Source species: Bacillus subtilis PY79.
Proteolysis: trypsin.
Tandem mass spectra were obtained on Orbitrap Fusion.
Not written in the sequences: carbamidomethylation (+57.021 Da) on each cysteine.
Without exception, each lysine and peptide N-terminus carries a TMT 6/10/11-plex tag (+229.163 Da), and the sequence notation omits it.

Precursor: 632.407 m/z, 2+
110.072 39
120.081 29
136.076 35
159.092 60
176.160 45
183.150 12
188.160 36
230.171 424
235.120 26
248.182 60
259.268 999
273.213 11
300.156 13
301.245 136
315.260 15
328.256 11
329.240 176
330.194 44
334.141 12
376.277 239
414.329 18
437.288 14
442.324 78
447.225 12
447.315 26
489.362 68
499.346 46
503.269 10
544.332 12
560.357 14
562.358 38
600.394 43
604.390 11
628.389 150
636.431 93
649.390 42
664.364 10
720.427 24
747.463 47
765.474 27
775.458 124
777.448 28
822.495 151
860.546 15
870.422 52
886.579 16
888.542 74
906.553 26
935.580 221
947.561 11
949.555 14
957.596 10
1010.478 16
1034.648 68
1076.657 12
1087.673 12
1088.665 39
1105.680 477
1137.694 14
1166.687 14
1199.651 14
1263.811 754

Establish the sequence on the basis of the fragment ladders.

Precursor (2+) at m/z 632.407: neutral mass 1262.799 Da.

Starting from water plus a proton (19.018), the y series reads from the C-terminus:
y1 376.277: +357.259 = K(+229.16)
y2 489.362: +113.085 = L/I
y3 636.431: +147.069 = F
y4 765.474: +129.043 = E
y5 822.495: +57.021 = G
y6 935.580: +113.085 = L/I
Subtracting the last y ion from MH+: 328.23 = V with the terminal +229.16

Reading from the N-terminal end, the b series starts at a proton (1.007):
b1 329.240: +328.233 = V with the terminal +229.16
b2 442.324: +113.084 = L/I
b3 499.346: +57.022 = G
b4 628.389: +129.043 = E
b5 775.458: +147.069 = F
b6 888.542: +113.084 = L/I
From the final b ion to the whole peptide (MH+ minus water): 357.25 = K(+229.16)

The peptide assignment is VLGEFLK, for which the calculated mass is 1262.800 Da. Note that the steps do not separate L from I.

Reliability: secure
Peak labels: 120.081 [Imm-F], 230.171 [tag ion], 300.156 [internal LGE], 301.245 [a1+], 329.240 [b1+], 334.141 [internal GEF], 376.277 [y1+], 414.329 [a2+], 442.324 [b2+], 447.225 [internal LGEF], 489.362 [y2+], 499.346 [b3+], 600.394 [a4+], 628.389 [b4+], 636.431 [y3+], 747.463 [y4-H2O+], 765.474 [y4+], 775.458 [b5+], 822.495 [y5+], 860.546 [a6+], 888.542 [b6+], 935.580 [y6+], 1263.811 [p+]